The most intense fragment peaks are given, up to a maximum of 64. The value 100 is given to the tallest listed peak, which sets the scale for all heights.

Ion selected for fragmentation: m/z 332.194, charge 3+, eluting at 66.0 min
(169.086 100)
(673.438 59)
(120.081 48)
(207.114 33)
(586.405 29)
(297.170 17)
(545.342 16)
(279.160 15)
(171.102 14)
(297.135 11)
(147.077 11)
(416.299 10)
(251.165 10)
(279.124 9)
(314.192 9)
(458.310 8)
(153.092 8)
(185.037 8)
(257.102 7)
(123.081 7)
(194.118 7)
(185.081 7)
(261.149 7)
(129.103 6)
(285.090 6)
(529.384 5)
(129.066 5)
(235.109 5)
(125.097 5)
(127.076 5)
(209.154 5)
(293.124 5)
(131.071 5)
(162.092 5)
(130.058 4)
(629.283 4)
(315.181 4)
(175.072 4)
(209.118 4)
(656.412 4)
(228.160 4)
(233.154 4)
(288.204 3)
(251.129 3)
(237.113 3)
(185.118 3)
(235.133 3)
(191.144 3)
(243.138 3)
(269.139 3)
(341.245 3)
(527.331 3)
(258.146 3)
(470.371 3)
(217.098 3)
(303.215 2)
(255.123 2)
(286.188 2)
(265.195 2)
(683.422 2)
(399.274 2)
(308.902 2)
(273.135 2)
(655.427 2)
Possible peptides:
1. SSFSGLLRK, 99%
Mods: none
Monoisotopic mass: 993.5607 Da
Share of listed intensity explained: 32%
Protein match: Immediate early response gene 5 protein (IER5, Q5VY09)
Position in protein: 275-283
Organism: Homo sapiens
Neutral mass: 993.560 Da
Matched peaks: 303.22 y2, 416.30 y3, 529.38 y4, 265.20 y4++, 586.41 y5, 673.44 y6, 175.07 b2, 129.10 y1-H2O, 286.19 y2-NH3, 399.27 y3-NH3, 655.43 y6-H2O, 656.41 y6-NH3, 147.08 a2, 258.15 int. SGL, 120.08 Imm-F

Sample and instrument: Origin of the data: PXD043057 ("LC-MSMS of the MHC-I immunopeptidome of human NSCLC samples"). Sample species: Homo sapiens. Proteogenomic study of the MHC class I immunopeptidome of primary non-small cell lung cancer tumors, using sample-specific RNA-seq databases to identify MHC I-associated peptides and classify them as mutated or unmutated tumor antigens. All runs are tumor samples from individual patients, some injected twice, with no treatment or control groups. The sample: material: lung tumor tissue; clinical group: non-small cell lung carcinoma; extract: MHC class I immunoprecipitation (W6/32), eluted peptides. No protease was used to prepare these peptides. Instrument used: orbitrap.